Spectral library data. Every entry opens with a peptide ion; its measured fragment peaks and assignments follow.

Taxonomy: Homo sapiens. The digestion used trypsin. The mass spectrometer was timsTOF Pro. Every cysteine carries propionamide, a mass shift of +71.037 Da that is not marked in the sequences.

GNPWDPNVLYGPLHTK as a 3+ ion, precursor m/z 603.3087
256.144/677 int. PW-28
284.142/825 int. PW
311.176/451
361.248/486
385.219/1864 y3
398.220/449
399.167/3889 int. PWD
405.227/538 int. GPLH
408.730/686
410.184/723
418.203/593
424.255/668 int. PNVL
471.293/457
488.265/599
496.224/715
506.273/1218
513.210/550 int. NPWD
529.801/477
539.278/1288
540.294/790
552.223/515 b5-18
553.207/888 b5-17
568.288/718
575.373/582
576.377/738
577.397/498
582.267/512
593.806/538
595.357/3032 y5
599.300/486
610.260/4573 int. PWDPN
619.852/2010 y11^2
624.283/475
634.363/874 y6-18
652.319/605
652.377/8057 y6
666.332/698
667.284/671 b6
669.337/1250
681.335/1615
685.431/471
689.354/686
692.304/677
703.435/2666
709.328/5728 int. PWDPNV
779.412/674
781.319/1459 b7
797.430/720 y7-18
802.498/1432
815.440/10000 y7
819.427/1065
822.412/529 b15-18^2
823.413/880
889.534/1385
928.522/2739 y8
929.547/630
976.566/2419
991.514/593
993.465/634 b9
1027.600/695 y9
1142.636/460
1238.686/712 y11
1239.683/929 y11 isotope
1353.717/584 y12
Confidence: secure, 99%

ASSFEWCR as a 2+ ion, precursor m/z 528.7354
207.115/325
228.101/226 b3-18
277.118/161 int. FE
286.120/267
304.131/176
315.113/161
316.113/164
318.147/317
330.145/145
331.163/187
332.135/313 y2-17
333.130/146
346.143/575
347.186/150
349.165/1165 y2
361.136/264 int. WC
365.184/173
370.234/255
406.182/203 y5^2
411.248/166
415.163/244
440.696/166 y6-18^2
445.686/174
464.203/166
469.168/175
482.308/233
483.312/289
488.287/182
491.272/227
501.198/333
518.218/760 y3-17
520.251/164
535.245/8423 y3
537.244/798
572.250/206
577.238/164
581.233/308
597.334/175
610.335/267
612.390/241
629.340/193
635.842/177
646.277/1407 y4-18
648.274/427
648.294/162
652.345/198
664.288/10000 y4
729.462/156
739.334/179
740.328/233
743.384/150
759.400/297
772.388/348
794.336/211 y5-17
811.356/6377 y5
821.338/282
880.378/390 y6-18
883.370/165
898.386/5923 y6
949.386/187
958.436/173
967.402/248 y7-18
985.417/1136 y7
995.409/257
Confidence: secure, 99%